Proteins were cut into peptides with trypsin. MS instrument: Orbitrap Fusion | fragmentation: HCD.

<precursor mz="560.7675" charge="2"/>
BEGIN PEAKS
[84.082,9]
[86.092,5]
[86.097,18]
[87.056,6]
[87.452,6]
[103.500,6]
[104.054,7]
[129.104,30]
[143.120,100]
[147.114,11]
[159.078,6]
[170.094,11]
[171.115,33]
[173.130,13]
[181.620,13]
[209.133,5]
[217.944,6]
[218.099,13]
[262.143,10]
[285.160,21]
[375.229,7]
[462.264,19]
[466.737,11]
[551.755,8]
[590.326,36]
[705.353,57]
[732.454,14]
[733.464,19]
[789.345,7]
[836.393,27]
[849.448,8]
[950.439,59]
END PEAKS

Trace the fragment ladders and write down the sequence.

The neutral mass calculated from the precursor m/z 560.7675 and charge 2+ is 1119.520 Da.

We read the y series from the C-terminus, starting from water plus a proton (19.018):
y1 147.114: +128.096 = K
y2 262.143: +115.029 = D
y3 375.229: +113.086 = L/I
y4 462.264: +87.035 = S
y(n) 590.326: +128.062 = a gap, perhaps Q, or A + G
y(n) 705.353: +115.027 = D
y(n) 836.393: +131.040 = M
y(n) 950.439: +114.046 = N
Delta (MH+ - last y): 170.09 = a gap, perhaps A + V, or G + L/I

b series read N-terminus first; origin at a proton (1.007):
b2 171.115: +170.108 = a gap, perhaps A + V, or G + L/I
b3 285.160: +114.045 = N

Together the steps give [gap 170.108]NMD[gap 128.062]SLDK, with each open stretch written as its mass. Read L as L or I.

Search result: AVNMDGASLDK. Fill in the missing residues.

170.108 = AV (calculated 170.106)
128.062 = GA (calculated 128.059)
Total: 1119.523 Da calculated, 1119.520 Da from the precursor.

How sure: very strong, 99%
Assigned peaks: y1 (147.114); y2 (262.143); y3 (375.229); y4 (462.264); y6 (590.326); y7 (705.353); y8 (836.393); y9 (950.439); b2 (171.115); b3 (285.160); y1-H2O (129.104); a2 (143.120); int. AS (159.078); imm K-NH3 (84.082); imm L/I (86.097); imm N (87.056); imm M (104.054)